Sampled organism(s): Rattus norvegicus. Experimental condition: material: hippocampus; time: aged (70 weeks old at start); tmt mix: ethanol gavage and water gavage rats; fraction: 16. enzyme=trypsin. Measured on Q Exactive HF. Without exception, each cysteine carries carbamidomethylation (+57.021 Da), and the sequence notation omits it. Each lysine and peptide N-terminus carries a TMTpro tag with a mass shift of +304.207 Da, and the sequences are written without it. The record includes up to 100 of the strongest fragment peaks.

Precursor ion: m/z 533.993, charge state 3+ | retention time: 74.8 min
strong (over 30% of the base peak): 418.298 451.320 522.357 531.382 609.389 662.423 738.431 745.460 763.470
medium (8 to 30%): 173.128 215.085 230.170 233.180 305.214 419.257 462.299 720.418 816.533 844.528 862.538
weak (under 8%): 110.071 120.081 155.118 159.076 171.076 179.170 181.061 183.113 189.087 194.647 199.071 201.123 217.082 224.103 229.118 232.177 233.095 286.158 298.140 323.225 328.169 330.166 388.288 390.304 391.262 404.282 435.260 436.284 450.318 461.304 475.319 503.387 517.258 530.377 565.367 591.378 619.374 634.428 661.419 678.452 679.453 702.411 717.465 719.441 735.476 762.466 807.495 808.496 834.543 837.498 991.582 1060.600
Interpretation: LLMTVESAK
Chance of being right: 99%
Cleavages seen: 8 of 8
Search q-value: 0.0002
Precursor neutral mass: 1598.957 Da
Labelled peaks: 451.320 (y1), 522.357 (y2), 609.389 (y3), 738.431 (y4), 837.498 (y5), 419.257 (y5^2), 418.298 (b1), 531.382 (b2), 662.423 (b3), 763.470 (b4), 862.538 (b5), 991.582 (b6), 591.378 (y3-H2O), 720.418 (y4-H2O), 745.460 (b4-H2O), 844.528 (b5-H2O), 1060.600 (b7-H2O), 390.304 (a1), 503.387 (a2), 634.428 (a3), 735.476 (a4), 834.543 (a5), 159.076 (SA internal), 173.128 (TV-CO internal), 183.113 (TV-H2O internal), 189.087 (ES-CO internal), 199.071 (ES-H2O internal), 201.123 (TV internal), 215.085 (MT-H2O internal), 217.082 (ES internal), 229.118 (VE internal), 233.095 (MT internal), 330.166 (TVE internal), 305.214 (whole tag)